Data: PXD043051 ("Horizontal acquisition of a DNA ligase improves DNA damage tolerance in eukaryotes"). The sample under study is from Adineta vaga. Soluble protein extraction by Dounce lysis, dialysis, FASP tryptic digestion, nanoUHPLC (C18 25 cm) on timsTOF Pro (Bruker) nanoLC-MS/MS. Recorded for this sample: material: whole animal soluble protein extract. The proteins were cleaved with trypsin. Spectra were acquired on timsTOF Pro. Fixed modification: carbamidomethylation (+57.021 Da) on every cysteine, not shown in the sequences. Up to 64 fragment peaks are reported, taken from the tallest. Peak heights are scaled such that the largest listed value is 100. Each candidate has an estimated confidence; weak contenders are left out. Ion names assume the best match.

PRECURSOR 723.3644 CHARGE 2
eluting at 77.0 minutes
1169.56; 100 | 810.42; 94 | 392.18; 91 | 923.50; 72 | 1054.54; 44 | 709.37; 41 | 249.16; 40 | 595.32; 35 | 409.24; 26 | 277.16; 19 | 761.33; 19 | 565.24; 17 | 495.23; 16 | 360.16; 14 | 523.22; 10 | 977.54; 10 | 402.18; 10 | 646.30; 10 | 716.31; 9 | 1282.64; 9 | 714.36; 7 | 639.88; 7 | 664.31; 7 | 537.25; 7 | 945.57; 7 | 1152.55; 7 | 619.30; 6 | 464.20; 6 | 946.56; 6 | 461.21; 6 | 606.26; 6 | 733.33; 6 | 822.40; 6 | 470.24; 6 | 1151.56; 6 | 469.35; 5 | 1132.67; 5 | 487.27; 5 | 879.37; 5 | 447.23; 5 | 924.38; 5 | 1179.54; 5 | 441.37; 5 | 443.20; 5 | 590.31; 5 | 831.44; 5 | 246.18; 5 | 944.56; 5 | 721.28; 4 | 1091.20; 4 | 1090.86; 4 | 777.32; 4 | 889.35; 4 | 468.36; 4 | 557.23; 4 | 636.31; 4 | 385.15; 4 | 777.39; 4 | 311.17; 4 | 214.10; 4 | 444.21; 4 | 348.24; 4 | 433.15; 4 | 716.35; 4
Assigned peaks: y2 = 246.18, y3 = 409.24, y4 = 595.32, y5 = 709.37, y6 = 810.42, y7 = 923.50, y8 = 1054.54, y9 = 1169.56, y10 = 1282.64, b2 = 277.16, b3 = 392.18, b4 = 523.22, b5 = 636.31, y9-18 = 1151.56, y9-17 = 1152.55, a2 = 249.16, a4 = 495.23, precursor-18(2+) = 714.36, internal TNW = 402.18, internal DMLT = 461.21, internal TNWY = 565.24
Assignment: YIDMLTNWYVK
Estimated confidence: near certain
Theoretical neutral mass: 1444.7061 Da; Explained intensity: 72%; Bonds covered: 9 of 10; Measured neutral mass: 1444.714 Da; Order not fixed by the main ion series: V10-K11